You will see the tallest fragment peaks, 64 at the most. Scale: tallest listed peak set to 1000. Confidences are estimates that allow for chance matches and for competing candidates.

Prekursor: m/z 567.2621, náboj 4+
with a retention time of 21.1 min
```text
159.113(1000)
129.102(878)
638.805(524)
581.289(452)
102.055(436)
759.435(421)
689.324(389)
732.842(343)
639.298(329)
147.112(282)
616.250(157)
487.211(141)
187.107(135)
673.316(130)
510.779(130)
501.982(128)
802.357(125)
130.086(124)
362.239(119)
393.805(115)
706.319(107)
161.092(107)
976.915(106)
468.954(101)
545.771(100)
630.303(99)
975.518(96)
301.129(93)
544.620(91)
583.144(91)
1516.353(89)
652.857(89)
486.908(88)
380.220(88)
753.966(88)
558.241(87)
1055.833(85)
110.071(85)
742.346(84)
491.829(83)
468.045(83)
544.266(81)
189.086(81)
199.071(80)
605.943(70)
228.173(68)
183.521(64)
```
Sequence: SVKNDEESTDADSEPKGDSKK, confident
Theoretical neutral mass: 2265.0244 Da | Mass error: -2.3 ppm | Bonds covered: 12 of 20 | Organism: Homo sapiens | Precursor neutral mass: 2265.019 Da
Explained peaks: 102.055 imm. E | 129.102 y1-H2O | 130.086 y1-NH3 | 147.112 y1 | 159.113 a2 | 161.092 int ST-CO | 187.107 b2 | 189.086 int ST | 362.239 y3 | 380.220 y7++ | 487.211 b9-NH3++ | 544.266 b5 | 545.771 y10++ | 581.289 y11++ | 638.805 y12++ | 673.316 b6 | 689.324 y13++ | 732.842 y14++ | 759.435 y7 | 802.357 b7 | 975.518 y9

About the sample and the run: Sample organism: Homo sapiens. Experimental condition: material: ejaculated spermatozoa. Digestion enzyme: trypsin. Ions fragmented via HCD.